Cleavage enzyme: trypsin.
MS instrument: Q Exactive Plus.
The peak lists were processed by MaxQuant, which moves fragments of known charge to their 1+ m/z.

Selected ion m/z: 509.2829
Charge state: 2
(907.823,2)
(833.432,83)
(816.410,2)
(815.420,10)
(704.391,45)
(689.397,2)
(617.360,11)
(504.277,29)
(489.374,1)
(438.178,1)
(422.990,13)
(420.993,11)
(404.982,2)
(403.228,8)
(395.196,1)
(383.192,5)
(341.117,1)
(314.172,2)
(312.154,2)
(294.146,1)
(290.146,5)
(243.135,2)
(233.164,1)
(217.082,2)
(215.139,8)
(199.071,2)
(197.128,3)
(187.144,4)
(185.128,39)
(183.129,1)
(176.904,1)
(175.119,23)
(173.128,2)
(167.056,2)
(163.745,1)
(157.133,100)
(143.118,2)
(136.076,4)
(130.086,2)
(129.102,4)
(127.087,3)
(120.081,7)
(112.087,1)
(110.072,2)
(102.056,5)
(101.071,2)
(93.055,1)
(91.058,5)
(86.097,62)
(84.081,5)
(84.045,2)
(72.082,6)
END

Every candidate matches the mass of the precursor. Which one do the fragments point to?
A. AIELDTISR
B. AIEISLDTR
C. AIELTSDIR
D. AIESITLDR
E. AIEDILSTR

Choose D, AIESITLDR. Ion types: b and y; matched: 5 for A, 6 for B, 6 for C, 9 for D and 5 for E.

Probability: 99%
Assignments:
84.045: immonium E-H2O
86.097: immonium L/I
102.056: immonium E
112.087: immonium R-NH3
157.133: a2
175.119: y1
185.128: b2
187.144: internal-IT-CO
197.128: internal-IT-H2O
199.071: internal-ES-H2O
215.139: internal-IT
217.082: internal-ES
243.135: internal-IE
290.146: y2
314.172: b3
383.192: b4-H2O
403.228: y3
504.277: y4
617.360: y5
704.391: y6
815.420: y7-H2O
816.410: y7-NH3
833.432: y7